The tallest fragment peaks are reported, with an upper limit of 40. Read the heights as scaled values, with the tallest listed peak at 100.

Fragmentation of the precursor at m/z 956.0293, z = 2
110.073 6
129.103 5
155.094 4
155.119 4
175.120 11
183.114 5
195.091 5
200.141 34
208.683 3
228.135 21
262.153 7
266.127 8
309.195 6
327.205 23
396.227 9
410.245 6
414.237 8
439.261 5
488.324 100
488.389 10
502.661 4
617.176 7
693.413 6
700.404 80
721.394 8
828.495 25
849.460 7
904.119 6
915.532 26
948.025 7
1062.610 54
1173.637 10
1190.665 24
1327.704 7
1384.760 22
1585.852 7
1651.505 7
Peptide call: NLVSLGHQFSKPDIISR
Certainty: 99%
Mods: none | Calculated monoisotopic mass: 1910.0374 Da | Precursor mass error: +3.5 ppm | Intensity explained: 87% | Bonds covered: 13 of 16 | From protein: Zinc finger imprinted 2 (ZIM2, Q9NZV7) | Precursor neutral mass: 1910.044 Da | Residues the ladder does not order: N1-L2, P12-D13
Ions assigned: imm. H = 110.073; y(1) = 175.120; int(GH) = 195.091; a(2) = 200.141; b(2) = 228.135; y(2) = 262.153; int(HQ) = 266.127; b(3)-H2O = 309.195; b(3) = 327.205; b(4)-H2O = 396.227; b(4) = 414.237; int(PDII) = 439.261; y(4) = 488.324; a(7) = 693.413; y(6) = 700.404; b(7) = 721.394; y(7) = 828.495; b(8) = 849.460; y(8) = 915.532; y(9) = 1062.610; y(10)-NH3 = 1173.637; y(10) = 1190.665; y(11) = 1327.704; y(12) = 1384.760

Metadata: Species: Homo sapiens. Cleavage enzyme: trypsin. Peptides were fragmented with HCD.